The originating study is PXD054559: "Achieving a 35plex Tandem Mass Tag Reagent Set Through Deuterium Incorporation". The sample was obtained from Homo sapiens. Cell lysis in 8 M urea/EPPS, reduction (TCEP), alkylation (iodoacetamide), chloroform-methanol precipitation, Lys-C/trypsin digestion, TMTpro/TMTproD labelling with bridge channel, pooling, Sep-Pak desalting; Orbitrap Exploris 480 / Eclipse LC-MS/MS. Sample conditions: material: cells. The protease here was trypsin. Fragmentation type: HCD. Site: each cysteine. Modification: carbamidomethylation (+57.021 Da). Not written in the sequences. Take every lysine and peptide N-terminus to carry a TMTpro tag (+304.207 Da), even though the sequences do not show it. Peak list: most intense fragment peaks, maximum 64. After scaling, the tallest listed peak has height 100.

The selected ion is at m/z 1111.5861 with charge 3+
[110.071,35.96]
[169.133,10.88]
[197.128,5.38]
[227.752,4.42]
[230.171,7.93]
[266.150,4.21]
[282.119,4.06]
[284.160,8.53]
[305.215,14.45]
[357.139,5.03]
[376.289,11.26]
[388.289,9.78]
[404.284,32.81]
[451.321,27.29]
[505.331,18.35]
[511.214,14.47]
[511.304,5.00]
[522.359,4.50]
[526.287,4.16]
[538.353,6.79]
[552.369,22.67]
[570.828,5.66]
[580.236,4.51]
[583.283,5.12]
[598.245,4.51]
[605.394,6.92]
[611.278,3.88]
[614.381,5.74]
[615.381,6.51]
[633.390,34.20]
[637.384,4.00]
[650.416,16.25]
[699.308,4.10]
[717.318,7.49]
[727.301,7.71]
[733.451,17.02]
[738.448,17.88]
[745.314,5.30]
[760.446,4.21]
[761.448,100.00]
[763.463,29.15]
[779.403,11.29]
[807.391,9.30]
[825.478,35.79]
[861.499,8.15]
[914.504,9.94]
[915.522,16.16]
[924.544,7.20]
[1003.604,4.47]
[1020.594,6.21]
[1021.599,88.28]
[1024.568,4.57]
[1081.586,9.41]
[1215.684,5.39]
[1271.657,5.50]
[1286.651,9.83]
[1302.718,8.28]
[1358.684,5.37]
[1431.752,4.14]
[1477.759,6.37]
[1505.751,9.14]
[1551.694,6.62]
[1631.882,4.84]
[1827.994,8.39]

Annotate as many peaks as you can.
y1 at 451.321, y2 at 552.369, y3 at 738.448, y4 at 825.478, y5 at 924.544, y6 at 1021.599, y6(2+) at 511.304, y8 at 1215.684, y9 at 1302.718, y10 at 1431.752, y12 at 1631.882, y14 at 1827.994, y14(2+) at 914.504, y22(2+) at 1286.651, b1 at 404.284, b2 at 505.331, b3 at 633.390, b4 at 761.448, b6 at 915.522, b10 at 1271.657, b11 at 1358.684, b12 at 1505.751, y7-H2O(2+) at 570.828, b3-H2O at 615.381, b8-H2O at 1081.586, a1 at 376.289, a3 at 605.394, a4 at 733.451, a12 at 1477.759, internal-PV-CO at 169.133, internal-PV at 197.128, internal-PVS-H2O at 266.150, internal-SGH at 282.119, internal-PVS at 284.160, internal-PSGD at 357.139, internal-PGPSGD at 511.214, internal-PVSLE at 526.287, immonium H at 110.071, whole tag at 305.215

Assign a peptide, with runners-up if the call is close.
VTQQPGPSGDSFPVSLESGHPVSWTK
Conf.: 0.99